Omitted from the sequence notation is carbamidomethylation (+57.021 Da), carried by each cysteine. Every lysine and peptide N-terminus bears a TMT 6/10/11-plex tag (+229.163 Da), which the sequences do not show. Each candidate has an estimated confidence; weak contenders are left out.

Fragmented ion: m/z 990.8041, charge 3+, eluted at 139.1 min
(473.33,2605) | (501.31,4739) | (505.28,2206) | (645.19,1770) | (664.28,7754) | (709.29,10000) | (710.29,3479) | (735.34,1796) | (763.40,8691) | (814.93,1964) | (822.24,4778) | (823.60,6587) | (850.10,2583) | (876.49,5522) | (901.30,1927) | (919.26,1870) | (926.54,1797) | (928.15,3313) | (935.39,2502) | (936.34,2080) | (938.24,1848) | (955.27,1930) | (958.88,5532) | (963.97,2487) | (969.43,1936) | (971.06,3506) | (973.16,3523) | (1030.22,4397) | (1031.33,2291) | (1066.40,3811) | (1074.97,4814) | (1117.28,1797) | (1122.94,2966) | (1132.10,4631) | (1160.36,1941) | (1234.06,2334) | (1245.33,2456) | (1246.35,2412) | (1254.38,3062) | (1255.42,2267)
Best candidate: QGVNCLESQGQNTAGDFLLGM(ox)GICR (0.90)
Molecular formula: C119[13C]4H201N36[15N]O42S3
Calculated monoisotopic mass: 2969.3997 Da
Error: -3.1 ppm
Matched intensity: 46%
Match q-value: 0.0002
From protein: Polypeptide N-acetylgalactosaminyltransferase 16 (GALNT16, Q8N428)
Observed mass: 2969.390 Da
Explained peaks: y4 at 505.28; y6 at 709.29; y6 M+1 at 710.29; y7 at 822.24; b13^2 at 823.60; b6 at 901.30; y8 at 935.39; y18^2 at 971.06; b7 at 1030.22; b7 M+1 at 1031.33; b18^2 at 1074.97; b8 at 1117.28; b20^2 at 1160.36; b21^2 at 1234.06; b9 at 1245.33; b9 M+1 at 1246.35; y11 at 1254.38; y11 M+1 at 1255.42

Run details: Source organism: Homo sapiens. The study tests whether modulating Wnt signalling (WNT3A, WNT4, WNT5A, WNT5B, WNT5A plus WNT5B, or the tankyrase inhibitor G007-LK) helps hiPSC-derived stage 7 insulin-producing cells mature toward adult human islets. Cells from three hiPSC lines at stages S6, S7 day 7, S7 day 14 and Wnt-modulated S7 cells, together with pooled adult human islets, were compared by TMT 11-plex global proteomics. Each LC-MS run is one basic-pH fraction of a multiplexed pool, so each run holds all conditions. Proteolytic enzyme: trypsin. The fragmentation method was CID, and the measurements were made on Orbitrap Fusion. The fragment scans are low resolution (about ±0.5 m/z).